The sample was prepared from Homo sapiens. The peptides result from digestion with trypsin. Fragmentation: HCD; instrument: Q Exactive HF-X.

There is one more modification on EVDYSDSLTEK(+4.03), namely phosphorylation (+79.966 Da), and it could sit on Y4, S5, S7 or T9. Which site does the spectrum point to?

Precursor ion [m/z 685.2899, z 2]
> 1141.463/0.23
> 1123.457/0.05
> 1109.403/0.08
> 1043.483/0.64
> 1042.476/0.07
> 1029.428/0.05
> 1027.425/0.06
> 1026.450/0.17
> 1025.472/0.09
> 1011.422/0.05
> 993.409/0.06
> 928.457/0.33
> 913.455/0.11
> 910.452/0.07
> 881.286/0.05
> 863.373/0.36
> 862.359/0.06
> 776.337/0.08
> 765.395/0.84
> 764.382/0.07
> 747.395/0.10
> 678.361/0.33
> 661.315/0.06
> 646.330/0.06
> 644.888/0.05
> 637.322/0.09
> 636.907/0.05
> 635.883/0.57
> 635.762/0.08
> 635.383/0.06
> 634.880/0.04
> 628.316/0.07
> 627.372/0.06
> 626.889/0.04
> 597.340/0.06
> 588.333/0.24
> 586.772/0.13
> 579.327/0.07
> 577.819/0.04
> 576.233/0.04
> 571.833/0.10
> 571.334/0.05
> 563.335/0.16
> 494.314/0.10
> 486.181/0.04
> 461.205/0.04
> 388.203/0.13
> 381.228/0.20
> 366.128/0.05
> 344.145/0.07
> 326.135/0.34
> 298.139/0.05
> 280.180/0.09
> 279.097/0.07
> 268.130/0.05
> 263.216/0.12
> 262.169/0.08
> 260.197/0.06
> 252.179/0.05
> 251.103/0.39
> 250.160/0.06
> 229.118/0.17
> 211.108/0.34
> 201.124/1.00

Localized to S7: EVDYSDS(+79.97)LTEK(+4.03). Take y5 at 661.315 and y6 at 776.337: this evidence fits S7 and not S5. ion(s): y3 at 381.228 and y4 at 494.314 | fits: S7 | does not fit: T9. Supporting ion data: y5 at 661.315, y6 at 776.337 and y7 at 863.373. Fit: S7, not Y4.

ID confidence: almost certain, 99%
Explained peaks:
280.180 → y2
381.228 → y3
494.314 → y4
661.315 → y5
776.337 → y6
863.373 → y7
1141.463 → y9
229.118 → b2
344.145 → b3
262.169 → y2-H2O
563.335 → y5-H3PO4
678.361 → y6-H3PO4
765.395 → y7-H3PO4
928.457 → y8-H3PO4
1043.483 → y9-H3PO4
1123.457 → y9-H2O
211.108 → b2-H2O
326.135 → b3-H2O
576.233 → b5-H2O
201.124 → a2
251.103 → YS internal
279.097 → DY internal
366.128 → DYS internal